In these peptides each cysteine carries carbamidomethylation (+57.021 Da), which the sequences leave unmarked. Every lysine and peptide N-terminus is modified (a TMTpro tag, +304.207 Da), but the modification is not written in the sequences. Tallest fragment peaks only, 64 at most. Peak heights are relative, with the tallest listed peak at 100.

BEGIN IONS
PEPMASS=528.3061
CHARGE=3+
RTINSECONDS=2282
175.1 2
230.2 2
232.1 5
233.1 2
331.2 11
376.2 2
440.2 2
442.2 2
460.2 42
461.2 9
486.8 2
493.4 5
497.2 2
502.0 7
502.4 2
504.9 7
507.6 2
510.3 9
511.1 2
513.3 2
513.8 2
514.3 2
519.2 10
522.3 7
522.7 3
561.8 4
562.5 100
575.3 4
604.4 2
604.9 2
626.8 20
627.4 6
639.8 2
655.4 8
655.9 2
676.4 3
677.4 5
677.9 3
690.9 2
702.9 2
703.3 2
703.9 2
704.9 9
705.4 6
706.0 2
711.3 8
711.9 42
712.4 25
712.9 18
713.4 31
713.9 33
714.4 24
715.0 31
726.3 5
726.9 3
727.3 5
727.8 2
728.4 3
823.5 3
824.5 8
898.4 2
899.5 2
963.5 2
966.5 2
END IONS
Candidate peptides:
#1 AKAEDEGVR 0.99
Calculated mass: 1581.8972 Da
Error: -0.4 ppm
Explained intensity: 37%
Source protein: Putative cellulose-binding protein (KY5_5514c, A0A291QFZ4)
Taxon: Streptomyces formicae
Order taken from the database: K2-E4
Fragment annotation:
ion	m/z
y3	331.2
b1	376.2
y4	460.2
y4 13C	461.2
b4^2	504.9
b5^2	562.5
y5	575.3
b6^2	626.8
b7^2	655.4
b8^2	704.9

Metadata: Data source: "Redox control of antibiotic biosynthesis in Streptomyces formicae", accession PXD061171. Sample species: Streptomyces formicae. Conditions of this sample: material: whole-cell biomass; medium: SFM agar; time: 5 days growth. The proteins were cleaved with trypsin. Precursors were fragmented using CID; instrument: Orbitrap Eclipse. MS2 resolution: low (0.5 m/z tolerance).